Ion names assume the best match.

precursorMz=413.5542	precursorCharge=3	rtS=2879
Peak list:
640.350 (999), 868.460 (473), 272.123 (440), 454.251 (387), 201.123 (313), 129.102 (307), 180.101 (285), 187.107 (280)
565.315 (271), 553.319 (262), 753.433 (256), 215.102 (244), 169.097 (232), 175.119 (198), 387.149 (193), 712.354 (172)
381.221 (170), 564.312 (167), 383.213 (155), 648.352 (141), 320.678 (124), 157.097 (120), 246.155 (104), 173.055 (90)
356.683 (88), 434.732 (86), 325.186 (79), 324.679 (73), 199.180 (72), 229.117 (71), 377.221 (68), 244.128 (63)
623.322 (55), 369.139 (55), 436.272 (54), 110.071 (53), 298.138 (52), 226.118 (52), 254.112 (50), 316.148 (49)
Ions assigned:
175.119 y1 +R
246.155 y2 +A
383.213 y3 +H
454.251 y4 +A
553.319 y5 +V
640.350 y6 +S
320.678 y6 2+
753.433 y7 +I
377.221 y7 2+
868.460 y8 +D
434.732 y8 2+
215.102 b2 +VD
272.123 b3 +G
623.322 y6-NH3
254.112 b3-H2O
187.107 a2
244.128 a3
129.102 GV-CO internal
157.097 GV internal
173.055 DG internal
201.123 IS internal
229.117 DI internal
298.138 DIS-H2O internal
316.148 DIS internal
387.149 DGVD internal
110.071 immonium H
Rank 1: VDGVDISVAHAR (99%)
Mods: none; Elemental formula: C52H87N17O18; Intensity explained: 74%; Backbone bonds with an ion: 10 of 11; Precursor neutral mass: 1237.641 Da

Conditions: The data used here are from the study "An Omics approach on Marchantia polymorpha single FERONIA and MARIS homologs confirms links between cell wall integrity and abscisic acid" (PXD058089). Sample origin: Marchantia polymorpha. Experimental condition: run type: fraction series; material: thallus with rhizoids; pooled conditions: Tak-1, Tak-2, Mpfer-1, Mpmri-1; extract: strong cation exchange fractionation; fraction: SCX fraction 8. Protein digestion was performed with trypsin. Mass spectrometer: Q Exactive Plus. Fragmentation method: HCD.